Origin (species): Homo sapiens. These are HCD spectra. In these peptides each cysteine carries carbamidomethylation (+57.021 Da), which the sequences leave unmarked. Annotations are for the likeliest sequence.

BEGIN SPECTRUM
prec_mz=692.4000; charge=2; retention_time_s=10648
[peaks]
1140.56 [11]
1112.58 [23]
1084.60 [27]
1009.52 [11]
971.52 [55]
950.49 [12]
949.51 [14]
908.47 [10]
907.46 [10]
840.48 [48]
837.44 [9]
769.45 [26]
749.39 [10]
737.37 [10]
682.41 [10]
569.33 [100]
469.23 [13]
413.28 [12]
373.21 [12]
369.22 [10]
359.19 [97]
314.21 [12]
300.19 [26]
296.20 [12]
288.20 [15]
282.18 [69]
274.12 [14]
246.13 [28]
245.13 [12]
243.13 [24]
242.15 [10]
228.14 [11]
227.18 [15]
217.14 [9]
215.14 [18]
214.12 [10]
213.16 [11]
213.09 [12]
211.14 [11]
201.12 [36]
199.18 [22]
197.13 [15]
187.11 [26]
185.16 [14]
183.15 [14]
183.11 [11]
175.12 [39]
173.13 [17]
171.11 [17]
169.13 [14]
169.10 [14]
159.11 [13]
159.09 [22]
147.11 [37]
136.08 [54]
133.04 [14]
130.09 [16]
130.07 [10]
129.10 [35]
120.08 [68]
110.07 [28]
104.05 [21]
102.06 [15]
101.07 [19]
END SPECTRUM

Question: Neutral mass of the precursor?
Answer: With 1.00728 as the proton mass, (m/z − 1.00728) × 2 = 1382.785 Da.

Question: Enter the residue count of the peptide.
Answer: 13 residues.

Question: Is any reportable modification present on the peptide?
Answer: No reportable modification.

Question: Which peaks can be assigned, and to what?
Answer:
147.11 y1 +K
359.19 y3 +PD
569.33 y5 +PL
682.41 y6 +I
769.45 y7 +S
840.48 y8 +A
971.52 y9 +M
1084.60 y10 +L
187.11 b2 +VS
300.19 b3 +I
413.28 b4 +L
129.10 y1-H2O
130.09 y1-NH3
169.10 b2-H2O
282.18 b3-H2O
159.11 a2
173.13 internal SI-CO
183.11 internal SI-H2O
183.15 internal IP-CO
199.18 internal IL-CO
201.12 internal SI
211.14 internal IP
213.09 internal PD
217.14 internal LM-CO
227.18 internal IL
245.13 internal LM
296.20 internal SIL-H2O
314.21 internal SIL
104.05 M immonium

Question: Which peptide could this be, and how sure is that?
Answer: VSILMASIPLPDK
Assignment confidence: 99%

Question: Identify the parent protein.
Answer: Purine nucleoside phosphorylase (PNP, P00491), residues 275 to 287.

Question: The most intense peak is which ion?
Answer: Ion y5 is the peak at m/z 569.33: the last 5 residues (PLPDK), charge 1+.

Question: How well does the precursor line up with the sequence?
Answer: From the calculated m/z, 692.3994, an error of +0.8 ppm follows.